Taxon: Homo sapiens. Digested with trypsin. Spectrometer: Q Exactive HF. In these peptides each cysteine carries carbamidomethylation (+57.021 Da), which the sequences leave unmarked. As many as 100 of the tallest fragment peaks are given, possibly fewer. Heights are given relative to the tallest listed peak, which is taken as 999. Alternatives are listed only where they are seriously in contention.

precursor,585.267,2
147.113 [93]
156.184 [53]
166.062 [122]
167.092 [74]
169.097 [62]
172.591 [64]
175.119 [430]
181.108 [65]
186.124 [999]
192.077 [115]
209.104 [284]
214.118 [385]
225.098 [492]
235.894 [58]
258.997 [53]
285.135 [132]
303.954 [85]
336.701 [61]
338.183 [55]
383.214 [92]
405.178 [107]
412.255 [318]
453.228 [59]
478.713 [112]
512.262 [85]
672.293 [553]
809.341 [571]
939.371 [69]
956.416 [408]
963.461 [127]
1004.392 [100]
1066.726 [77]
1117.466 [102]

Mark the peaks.
175.119 is y(1) +R, 383.214 is y(3) +AH, 512.262 is y(4) +E, 672.293 is y(5) +C, 809.341 is y(6) +H, 405.178 is y(6)^2, 956.416 is y(7) +F, 478.713 is y(7)^2, 214.118 is b(2) +NV, 186.124 is a(2), 181.108 is internal-AH-CO, 209.104 is internal-AH, 285.135 is internal-FH

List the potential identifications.
NVFHCEAHR [99%]

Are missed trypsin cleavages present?
No, none.

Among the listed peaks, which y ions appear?
y1, y3, y4, y5, y6 and y7.

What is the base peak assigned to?
The peak at m/z 186.124 is a(2): the first 2 residues (NV), charge 1+, minus CO.